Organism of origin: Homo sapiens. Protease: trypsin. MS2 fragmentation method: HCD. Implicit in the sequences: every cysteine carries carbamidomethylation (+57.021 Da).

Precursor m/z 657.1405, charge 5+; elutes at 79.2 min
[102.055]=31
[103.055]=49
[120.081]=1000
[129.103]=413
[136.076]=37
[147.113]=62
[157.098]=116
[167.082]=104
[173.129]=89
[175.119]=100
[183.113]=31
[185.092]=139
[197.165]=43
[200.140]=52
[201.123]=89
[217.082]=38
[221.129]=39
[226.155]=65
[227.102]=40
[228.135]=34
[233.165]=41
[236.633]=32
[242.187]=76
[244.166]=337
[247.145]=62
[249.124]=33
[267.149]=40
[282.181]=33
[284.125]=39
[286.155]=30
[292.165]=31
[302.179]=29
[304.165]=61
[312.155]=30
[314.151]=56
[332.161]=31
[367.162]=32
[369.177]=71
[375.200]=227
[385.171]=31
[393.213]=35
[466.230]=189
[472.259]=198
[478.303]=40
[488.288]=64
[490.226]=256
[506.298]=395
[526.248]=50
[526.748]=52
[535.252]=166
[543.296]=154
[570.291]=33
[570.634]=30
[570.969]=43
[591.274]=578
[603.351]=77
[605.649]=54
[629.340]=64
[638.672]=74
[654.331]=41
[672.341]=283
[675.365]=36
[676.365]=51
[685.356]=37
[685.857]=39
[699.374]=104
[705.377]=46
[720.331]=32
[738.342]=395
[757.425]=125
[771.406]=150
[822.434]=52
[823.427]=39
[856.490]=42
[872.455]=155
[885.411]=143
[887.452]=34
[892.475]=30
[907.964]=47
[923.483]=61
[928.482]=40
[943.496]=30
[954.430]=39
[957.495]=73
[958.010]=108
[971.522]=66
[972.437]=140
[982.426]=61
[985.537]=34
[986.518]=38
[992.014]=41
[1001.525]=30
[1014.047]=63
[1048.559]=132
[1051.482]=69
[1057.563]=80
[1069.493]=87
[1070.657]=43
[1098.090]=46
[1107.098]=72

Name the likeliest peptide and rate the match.
* LKETAENSLKKPVTDCVISVPSFFTDAER (confidence 0.98)

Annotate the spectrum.
120.081 → imm. F
591.274 → y5
738.342 → y6
490.226 → y4
375.200 → y3
535.252 → y9 2+
885.411 → y7
972.437 → y8
185.092 → int(PS)
1048.559 → b19-H2O 2+
157.098 → int(PS-CO)
167.082 → int(PS-H2O)
175.119 → y1
201.123 → int(SL)
173.129 → int(SL-CO)
1069.493 → y9
1057.563 → b19 2+
242.187 → b2
638.672 → b17 3+
1107.098 → b20 2+
1051.482 → y9-H2O
226.155 → int(KP)
1014.047 → b18 2+
304.165 → y2
314.151 → int(PSF-H2O)
605.649 → b16 3+
526.748 → y9-H2O 2+ M+1
676.365 → b18 3+
526.248 → y9-H2O 2+
907.964 → b16 2+
705.377 → b19 3+
1098.090 → b20-H2O 2+
221.129 → int(FT-CO)
954.430 → y8-H2O
986.518 → b9
217.082 → int(TD)
249.124 → int(FT)
720.331 → y6-H2O
183.113 → int(SL-H2O)
102.055 → imm. E
332.161 → int(PSF)

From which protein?
Heat shock protein 105 kDa (HSPH1, Q92598), residues 125 to 153.